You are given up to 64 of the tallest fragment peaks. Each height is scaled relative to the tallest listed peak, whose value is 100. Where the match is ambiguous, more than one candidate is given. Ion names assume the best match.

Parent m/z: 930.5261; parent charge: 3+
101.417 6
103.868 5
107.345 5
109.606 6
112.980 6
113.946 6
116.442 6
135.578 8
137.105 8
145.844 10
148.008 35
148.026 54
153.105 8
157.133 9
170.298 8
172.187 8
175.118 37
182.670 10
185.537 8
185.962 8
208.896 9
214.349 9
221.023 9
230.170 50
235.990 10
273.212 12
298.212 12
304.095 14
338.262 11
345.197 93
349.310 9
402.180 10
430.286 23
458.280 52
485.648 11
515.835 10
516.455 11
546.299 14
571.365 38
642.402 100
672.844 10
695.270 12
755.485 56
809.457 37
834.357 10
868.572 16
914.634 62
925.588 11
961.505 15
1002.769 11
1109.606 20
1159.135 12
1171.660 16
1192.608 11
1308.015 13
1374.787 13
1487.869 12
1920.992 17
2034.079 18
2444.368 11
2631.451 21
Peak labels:
- y1, 175.118
- y6, 914.634
- y10, 1374.787
- y11, 1487.869
- b1, 345.197
- b2, 458.280
- b3, 571.365
- b4, 642.402
- b5, 755.485
- b6, 868.572
- b7, 925.588
- b9, 1171.660
- a2, 430.286
- internal IIA, 298.212
- internal GMD, 304.095
- tag ion, 230.170
Match: (tmt)-DIIAILGMDELSEEDK(tmt)LVVAR picked at isotope +2
P(correct): 99%
PTMs: a TMT 6/10/11-plex tag on the N-terminus and a TMT 6/10/11-plex tag on K16; Cleavages seen: 12 of 20; Neutral mass: 2788.556 Da (M+2 peak); Residues whose order the peaks leave open: M8-D9, S12-D15, K16-A20

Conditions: Enzyme: trypsin. The spectra were recorded on Orbitrap Fusion Lumos.